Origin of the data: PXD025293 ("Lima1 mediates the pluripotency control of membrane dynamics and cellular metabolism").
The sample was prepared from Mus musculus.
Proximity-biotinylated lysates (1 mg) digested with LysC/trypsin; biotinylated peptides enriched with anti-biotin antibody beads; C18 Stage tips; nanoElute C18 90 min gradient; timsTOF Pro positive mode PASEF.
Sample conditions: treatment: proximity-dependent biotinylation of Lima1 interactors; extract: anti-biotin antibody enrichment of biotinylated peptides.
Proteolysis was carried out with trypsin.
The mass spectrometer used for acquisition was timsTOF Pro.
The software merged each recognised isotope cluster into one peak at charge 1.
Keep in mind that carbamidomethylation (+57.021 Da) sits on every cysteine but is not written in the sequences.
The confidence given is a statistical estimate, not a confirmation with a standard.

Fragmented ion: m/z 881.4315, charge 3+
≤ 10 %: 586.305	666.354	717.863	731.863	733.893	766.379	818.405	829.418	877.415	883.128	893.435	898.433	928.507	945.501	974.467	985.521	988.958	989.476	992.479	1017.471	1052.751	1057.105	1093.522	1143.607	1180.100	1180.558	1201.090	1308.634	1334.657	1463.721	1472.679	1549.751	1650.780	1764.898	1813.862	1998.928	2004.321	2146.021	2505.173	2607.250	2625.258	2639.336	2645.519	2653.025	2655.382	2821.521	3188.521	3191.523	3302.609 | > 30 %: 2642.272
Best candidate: VNIDHLHVGWYQSTYYGSFVTR, probability 99%
Modifications: none | Formula: C123H172N32O34 | Theoretical neutral mass: 2641.2714 Da | Precursor mass error: +0.5 ppm | Matched intensity: 74% | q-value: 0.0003 | Taxon: Mus musculus | Neutral mass: 2641.273 Da | Cleavage: one end was not made by the enzyme | Residues the ladder does not order: V1-H7, S18-R22
Fragment assignments: 2642.272: prec, 829.418: b7, 992.479: y8, 1334.657: b11, 1180.558: y10, 666.354: y6, 1549.751: b13, 731.863: b12++, 1308.634: y11, 586.305: b10++, 1813.862: b15, 1650.780: b14, 1017.471: b17++, 898.433: b15-H2O++, 928.507: b8, 1093.522: y9, 974.467: y8-H2O, 985.521: b9, 988.958: b16++, 766.379: b13-H2O++